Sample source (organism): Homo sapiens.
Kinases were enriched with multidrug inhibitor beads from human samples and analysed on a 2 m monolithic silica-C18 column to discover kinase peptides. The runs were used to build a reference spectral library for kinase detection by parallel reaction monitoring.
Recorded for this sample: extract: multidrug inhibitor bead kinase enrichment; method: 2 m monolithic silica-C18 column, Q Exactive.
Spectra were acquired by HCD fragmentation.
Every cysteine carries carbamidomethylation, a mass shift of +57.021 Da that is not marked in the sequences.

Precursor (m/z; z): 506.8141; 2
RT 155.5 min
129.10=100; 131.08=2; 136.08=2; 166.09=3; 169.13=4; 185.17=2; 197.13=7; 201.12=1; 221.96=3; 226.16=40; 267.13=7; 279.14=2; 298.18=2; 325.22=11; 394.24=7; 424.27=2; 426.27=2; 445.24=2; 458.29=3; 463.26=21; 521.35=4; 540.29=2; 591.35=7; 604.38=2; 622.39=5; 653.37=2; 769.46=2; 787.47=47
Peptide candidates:
1. PKPVKPVTF (prob. 0.99)
Calculated mass: 1011.6117 Da
Share of listed intensity explained: 60%
Bond coverage: 6 of 8
Protein match: CDK-activating kinase assembly factor MAT1 (MNAT1, P51948)
Taxon: Homo sapiens
Measured neutral mass: 1011.614 Da
Residues whose order the peaks leave open: P3-V4, P6-V7
Matched peaks: 166.09 -> y1; 169.13 -> PV-CO internal; 197.13 -> PV internal; 201.12 -> VT internal; 226.16 -> b2; 267.13 -> y2; 298.18 -> PVT internal; 325.22 -> KPV internal; 394.24 -> y7++; 424.27 -> b8++; 426.27 -> KPVT internal; 445.24 -> y4-H2O; 458.29 -> y8++; 463.26 -> y4; 521.35 -> PVKPV internal; 591.35 -> y5; 622.39 -> PVKPVT internal; 769.46 -> y7-H2O; 787.47 -> y7